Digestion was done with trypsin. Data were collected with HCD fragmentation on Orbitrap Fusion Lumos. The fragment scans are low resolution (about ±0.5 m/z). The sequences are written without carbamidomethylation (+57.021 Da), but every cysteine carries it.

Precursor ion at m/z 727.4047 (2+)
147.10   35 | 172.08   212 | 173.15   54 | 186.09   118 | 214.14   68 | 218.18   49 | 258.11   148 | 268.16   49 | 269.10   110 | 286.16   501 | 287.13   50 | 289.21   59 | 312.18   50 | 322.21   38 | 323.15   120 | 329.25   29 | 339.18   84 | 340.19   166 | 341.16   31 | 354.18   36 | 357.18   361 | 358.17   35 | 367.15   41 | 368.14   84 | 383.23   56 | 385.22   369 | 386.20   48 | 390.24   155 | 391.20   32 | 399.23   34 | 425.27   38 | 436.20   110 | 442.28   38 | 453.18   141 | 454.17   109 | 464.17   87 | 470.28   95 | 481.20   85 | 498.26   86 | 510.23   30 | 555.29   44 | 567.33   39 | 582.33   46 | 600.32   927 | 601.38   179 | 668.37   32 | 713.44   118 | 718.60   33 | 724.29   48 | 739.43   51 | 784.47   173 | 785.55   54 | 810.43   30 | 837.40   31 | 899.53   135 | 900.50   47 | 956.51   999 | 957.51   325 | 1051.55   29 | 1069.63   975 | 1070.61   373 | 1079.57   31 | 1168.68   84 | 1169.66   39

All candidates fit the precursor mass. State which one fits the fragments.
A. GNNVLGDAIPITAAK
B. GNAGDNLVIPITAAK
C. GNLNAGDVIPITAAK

The answer is A.

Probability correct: 99%
Annotation: 147.10 y1, 218.18 y2, 289.21 y3, 390.24 y4, 600.32 y6, 713.44 y7, 784.47 y8, 899.53 y9, 956.51 y10, 1069.63 y11, 1168.68 y12, 172.08 b2, 286.16 b3, 385.22 b4, 498.26 b5, 555.29 b6, 582.33 y6-H2O, 1051.55 y11-H2O, 268.16 b3-H2O, 269.10 b3-NH3, 367.15 b4-H2O, 368.14 b4-NH3, 481.20 b5-NH3, 724.29 b8-NH3, 837.40 b9-NH3, 258.11 a3, 470.28 a5, 357.18 y7++ or a4, 718.60 precursor-H2O++, 386.20 b4 isotope, 391.20 y4 isotope, 601.38 y6 isotope, 785.55 y8 isotope, 900.50 y9 isotope, 957.51 y10 isotope, 1070.61 y11 isotope, 1169.66 y12 isotope